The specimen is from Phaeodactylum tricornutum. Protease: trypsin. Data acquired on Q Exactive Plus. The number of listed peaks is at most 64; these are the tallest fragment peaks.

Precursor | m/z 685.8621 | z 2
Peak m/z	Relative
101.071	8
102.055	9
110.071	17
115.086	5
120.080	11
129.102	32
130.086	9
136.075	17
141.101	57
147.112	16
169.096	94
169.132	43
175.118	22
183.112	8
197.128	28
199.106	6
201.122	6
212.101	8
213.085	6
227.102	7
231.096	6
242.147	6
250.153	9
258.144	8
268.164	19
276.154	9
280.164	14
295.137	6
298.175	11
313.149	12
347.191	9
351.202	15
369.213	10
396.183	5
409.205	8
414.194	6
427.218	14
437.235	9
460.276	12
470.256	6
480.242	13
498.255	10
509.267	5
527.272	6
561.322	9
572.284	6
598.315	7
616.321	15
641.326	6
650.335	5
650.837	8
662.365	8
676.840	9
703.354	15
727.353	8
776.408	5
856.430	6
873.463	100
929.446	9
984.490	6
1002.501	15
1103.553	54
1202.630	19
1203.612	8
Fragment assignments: 102.055 immonium E, 129.102 y1-H2O, 130.086 y1-NH3, 141.101 a2, 147.112 y1, 169.096 b2, 169.132 internal PV-CO, 183.112 internal VT-H2O, 197.128 internal PV, 199.106 internal EP-CO, 201.122 internal VT, 212.101 internal PN, 213.085 internal TE-H2O, 227.102 internal EP, 231.096 internal TE, 250.153 b3-H2O, 258.144 y2-H2O, 268.164 b3, 276.154 y2, 280.164 internal PVT-H2O, 295.137 internal PNT-H2O, 298.175 internal PVT, 313.149 internal PNT, 347.191 y3, 351.202 b4-H2O, 369.213 b4, 414.194 internal PNTT, 427.218 internal PVTE, 437.235 y8²⁺, 460.276 y4, 470.256 a5, 480.242 b5-H2O, 498.255 b5, 561.322 y5, 598.315 internal PNTTLA, 650.335 y12²⁺, 650.837 y12²⁺ M+1, 662.365 y6, 776.408 y7, 856.430 y8-NH3, 873.463 y8, 984.490 y9-H2O, 1002.501 y9, 1103.553 y10, 1202.630 y11
Possible sequences:
1. APVTEPNTTLAEK | 0.99
Modified residues: none | Elemental formula: C59H99N15O22 | Monoisotopic mass: 1369.7089 Da | Precursor error: +0.5 ppm | Backbone bonds with an ion: 12 of 12 | Observed mass: 1369.710 Da | Stretches of unproven order: none